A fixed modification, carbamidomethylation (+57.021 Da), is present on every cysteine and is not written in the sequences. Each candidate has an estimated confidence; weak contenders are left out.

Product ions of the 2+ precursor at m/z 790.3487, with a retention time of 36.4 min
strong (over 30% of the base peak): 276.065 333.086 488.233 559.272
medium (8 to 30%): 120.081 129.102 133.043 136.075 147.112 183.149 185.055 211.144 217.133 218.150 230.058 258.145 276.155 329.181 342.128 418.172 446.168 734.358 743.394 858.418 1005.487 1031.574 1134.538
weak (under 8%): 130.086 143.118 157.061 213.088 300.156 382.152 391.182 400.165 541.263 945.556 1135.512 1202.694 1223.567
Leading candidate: CDGIEFDAIAPDEK, probability 0.99
PTMs: only the fixed ones; Formula: C67H102N16O26S; Calculated monoisotopic mass: 1578.6872 Da; Precursor error: -2.7 ppm; Explained intensity: 72%; Cleavages seen: 11 of 13; Protein: Hemopexin (hpxb, A0A1S3MVQ2); Location: 48-61; Protein's organism: Salmo salar; Neutral mass: 1578.683 Da; Stretches of unproven order: C1-D2, A8-I9
Marked peaks: [(333.086, "b3"), (488.233, "y4"), (559.272, "y5"), (276.065, "b2"), (276.155, "y2"), (418.172, "a4"), (120.081, "immonium F"), (258.145, "y2-18"), (1134.538, "y10"), (133.043, "a1"), (129.102, "y1-18"), (743.394, "y7"), (1005.487, "y9"), (147.112, "y1"), (858.418, "y8"), (446.168, "b4"), (342.128, "PDE internal"), (541.263, "y5-18"), (130.086, "y1-17"), (213.088, "PD internal"), (391.182, "y3"), (300.156, "GIE internal")]

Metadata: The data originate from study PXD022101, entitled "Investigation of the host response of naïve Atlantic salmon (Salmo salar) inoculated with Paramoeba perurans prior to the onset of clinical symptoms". The biological source of the sample is Salmo salar. Naive Atlantic salmon were challenged with the amoeba Paramoeba perurans, the cause of amoebic gill disease, and gill and serum were sampled from unchallenged controls and at 2, 3, 4, 7, 9, 11 and 14 days post-inoculation (four fish per timepoint). Label-free proteomics compared each timepoint with naive controls to characterise the early host immune response. This deposit holds serum runs only. Recorded for this sample: material: blood serum. Cleavage enzyme: trypsin. Precursors were fragmented using HCD; instrument: Q Exactive.